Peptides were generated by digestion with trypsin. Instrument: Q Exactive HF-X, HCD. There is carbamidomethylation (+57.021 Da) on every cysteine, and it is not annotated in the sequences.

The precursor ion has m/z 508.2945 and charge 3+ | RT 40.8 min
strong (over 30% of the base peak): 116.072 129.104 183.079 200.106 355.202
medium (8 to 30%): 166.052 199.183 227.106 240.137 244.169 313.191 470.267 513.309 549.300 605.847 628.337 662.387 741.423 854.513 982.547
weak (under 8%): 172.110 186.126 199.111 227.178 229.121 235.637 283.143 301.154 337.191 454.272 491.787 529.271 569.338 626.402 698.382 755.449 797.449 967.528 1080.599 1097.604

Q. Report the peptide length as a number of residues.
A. Its length is 14 residues.

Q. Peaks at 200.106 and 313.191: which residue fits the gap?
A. The observed gap, 113.085, agrees with the residue mass of leucine or isoleucine (L/I), 113.084.

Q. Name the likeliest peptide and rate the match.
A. AQIIDGKVEVPEKP
Chance of being right: 99%

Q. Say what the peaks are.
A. y1 116.072; y2 244.169; y4 470.267; y4²⁺ 235.637; y5 569.338; y6 698.382; y7 797.449; y9²⁺ 491.787; y10 1097.604; y10²⁺ 549.300; y11²⁺ 605.847; y12²⁺ 662.387; b2 200.106; b3 313.191; y3-H2O 355.202; y8-H2O²⁺ 454.272; b2-NH3 183.079; a2 172.110; internal GK 186.126; internal PE-CO 199.111; internal II-CO 199.183; internal PE 227.106; internal II 227.178; internal ID 229.121; internal DGK 301.154

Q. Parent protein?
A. BMP family protein (RAK27_06530, A0AAW9JUP6, Carnobacterium maltaromaticum), residues 337 to 350.

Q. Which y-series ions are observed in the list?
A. y1, y2, y4, y5, y6, y7, y9, y10, y11 and y12.

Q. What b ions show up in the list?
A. b2 and b3.